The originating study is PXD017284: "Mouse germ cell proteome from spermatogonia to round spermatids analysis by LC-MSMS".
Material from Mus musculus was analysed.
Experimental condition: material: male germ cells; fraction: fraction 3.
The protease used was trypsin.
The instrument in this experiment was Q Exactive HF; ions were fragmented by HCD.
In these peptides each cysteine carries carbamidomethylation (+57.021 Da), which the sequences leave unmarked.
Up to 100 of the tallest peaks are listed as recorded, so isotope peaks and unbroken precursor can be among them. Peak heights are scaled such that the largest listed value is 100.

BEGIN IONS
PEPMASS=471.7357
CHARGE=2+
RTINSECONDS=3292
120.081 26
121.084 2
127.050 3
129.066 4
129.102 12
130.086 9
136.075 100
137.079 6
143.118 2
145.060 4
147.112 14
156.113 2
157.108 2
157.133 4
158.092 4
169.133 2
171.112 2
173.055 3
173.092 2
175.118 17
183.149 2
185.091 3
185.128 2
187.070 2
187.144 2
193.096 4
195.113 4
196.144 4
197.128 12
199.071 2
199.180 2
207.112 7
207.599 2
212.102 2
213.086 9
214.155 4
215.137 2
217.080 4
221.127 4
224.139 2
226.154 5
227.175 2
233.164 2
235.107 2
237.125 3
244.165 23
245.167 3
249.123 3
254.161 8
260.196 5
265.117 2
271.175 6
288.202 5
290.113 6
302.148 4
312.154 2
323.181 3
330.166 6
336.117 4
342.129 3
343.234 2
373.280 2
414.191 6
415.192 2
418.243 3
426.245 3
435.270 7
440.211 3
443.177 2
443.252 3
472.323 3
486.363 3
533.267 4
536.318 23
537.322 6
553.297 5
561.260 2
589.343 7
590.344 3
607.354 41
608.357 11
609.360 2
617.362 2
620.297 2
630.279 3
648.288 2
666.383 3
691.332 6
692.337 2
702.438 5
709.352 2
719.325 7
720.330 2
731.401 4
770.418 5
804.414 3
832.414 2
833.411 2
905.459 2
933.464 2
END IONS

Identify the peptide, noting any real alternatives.
DGYATFLR
P(correct): 0.99

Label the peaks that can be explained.
120.081 immonium F, 121.084 immonium F isotope, 136.075 immonium Y, 137.079 immonium Y isotope, 145.060 a2, 157.108 y1-H2O, 158.092 y1-NH3, 173.055 b2, 173.092 int AT, 175.118 y1, 207.112 int YA-CO, 221.127 int TF-CO, 235.107 int YA, 249.123 int TF, 271.175 y2-NH3, 288.202 y2, 336.117 b3, 418.243 y3-NH3, 435.270 y3, 536.318 y4, 537.322 y4 isotope, 589.343 y5-H2O, 590.344 y5-H2O isotope, 607.354 y5, 608.357 y5 isotope, 609.360 y5 2nd isotope, 770.418 y6

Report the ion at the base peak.
For m/z 136.075, the assignment is immonium Y: the immonium ion of tyrosine.

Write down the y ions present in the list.
y1, y2, y3, y4, y5 and y6.

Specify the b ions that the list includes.
b2 and b3.

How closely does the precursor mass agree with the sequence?
Calculation gives m/z 471.7376, hence an error of -4.1 ppm.